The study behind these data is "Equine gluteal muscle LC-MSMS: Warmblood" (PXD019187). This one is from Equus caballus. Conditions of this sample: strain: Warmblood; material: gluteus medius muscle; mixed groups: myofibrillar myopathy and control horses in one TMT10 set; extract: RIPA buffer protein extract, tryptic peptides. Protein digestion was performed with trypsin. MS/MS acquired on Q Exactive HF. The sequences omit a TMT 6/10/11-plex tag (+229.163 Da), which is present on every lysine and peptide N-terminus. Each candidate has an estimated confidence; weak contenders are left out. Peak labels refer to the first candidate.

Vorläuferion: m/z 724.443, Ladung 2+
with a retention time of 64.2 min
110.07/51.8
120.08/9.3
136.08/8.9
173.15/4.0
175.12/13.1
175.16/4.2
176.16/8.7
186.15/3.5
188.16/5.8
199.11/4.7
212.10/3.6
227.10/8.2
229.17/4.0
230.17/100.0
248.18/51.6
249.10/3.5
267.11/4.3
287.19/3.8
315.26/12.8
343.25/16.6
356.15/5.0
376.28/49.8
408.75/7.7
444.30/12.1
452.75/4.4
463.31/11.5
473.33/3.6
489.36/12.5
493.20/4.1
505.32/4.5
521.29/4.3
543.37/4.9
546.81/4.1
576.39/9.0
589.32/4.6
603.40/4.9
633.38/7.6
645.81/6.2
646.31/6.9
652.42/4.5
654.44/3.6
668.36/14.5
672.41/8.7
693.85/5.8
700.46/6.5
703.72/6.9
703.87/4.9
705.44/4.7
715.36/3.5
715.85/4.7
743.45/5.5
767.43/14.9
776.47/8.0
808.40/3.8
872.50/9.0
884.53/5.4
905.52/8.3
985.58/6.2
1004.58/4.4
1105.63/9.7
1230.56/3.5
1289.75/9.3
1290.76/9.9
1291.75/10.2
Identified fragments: 376.28 [y1 +K]; 463.31 [y2 +S]; 576.39 [y3 +L]; 705.44 [y4 +E]; 776.47 [y5 +A]; 905.52 [y6 +E]; 1004.58 [y7 +V]; 1105.63 [y8 +T]; 343.25 [b1 +L]; 444.30 [b2 +T]; 543.37 [b3 +V]; 672.41 [b4 +E]; 743.45 [b5 +A]; 872.50 [b6 +E]; 985.58 [b7 +L]; 315.26 [a1]; 230.17 [whole tag]
Putative IDs:
#1 LTVEAELSK (secure)
PTMs: only the fixed ones | Elemental formula: C59[13C]8H116N12[15N]2O20 | Bond coverage: 8 of 8 | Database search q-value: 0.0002 | Source protein: Cardiomyopathy-associated protein 5 (CMYA5, A0A3Q2HGQ7) | Position in protein: 3313-3321 | Neutral mass: 1446.871 Da